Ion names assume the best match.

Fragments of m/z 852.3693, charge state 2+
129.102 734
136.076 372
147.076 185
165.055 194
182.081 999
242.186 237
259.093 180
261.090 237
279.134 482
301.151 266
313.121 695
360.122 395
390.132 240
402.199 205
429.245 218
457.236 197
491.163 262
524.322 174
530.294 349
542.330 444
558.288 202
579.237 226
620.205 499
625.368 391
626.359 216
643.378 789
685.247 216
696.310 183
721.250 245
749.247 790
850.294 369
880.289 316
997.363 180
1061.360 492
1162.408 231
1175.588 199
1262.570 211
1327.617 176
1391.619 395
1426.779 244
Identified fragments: y1 +Y 182.081; y2 +M 313.121; y8 1061.360; y9 +T 1162.408; b2 +IK 242.186; b5 +NSV 542.330; b6 +T 643.378; b11 1262.570; b12 +E 1391.619; b12^2+ 696.310; y8-CH4SO 997.363; b5-H2O 524.322; b6-H2O 625.368; b12-CH4SO 1327.617; internal EE 259.093; internal ME 261.090; internal NSV 301.151; internal PDM(+15.99) 360.122; internal MEE 390.132; internal NSVT 402.199; internal KNSV 429.245; internal PDM(+15.99)M 491.163; internal PDM(+15.99)ME 620.205; internal PDM(+15.99)MEE 749.247; Imm-Y 136.076
Call: IKNSVTPDM(+15.99)MEEMY [60%] / IKNSVTPDMM(+15.99)EEMY [30%]
From protein: Large ribosomal subunit protein uL18 (RPL5, P46777)

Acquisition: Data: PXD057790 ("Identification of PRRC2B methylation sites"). This sample is of Homo sapiens origin. Conditions of this sample: strain: HEK 293T; extract: chymotrypsin digest. Peptides were produced with chymotrypsin as the protease. Instrument: Q Exactive (fragmentation by HCD).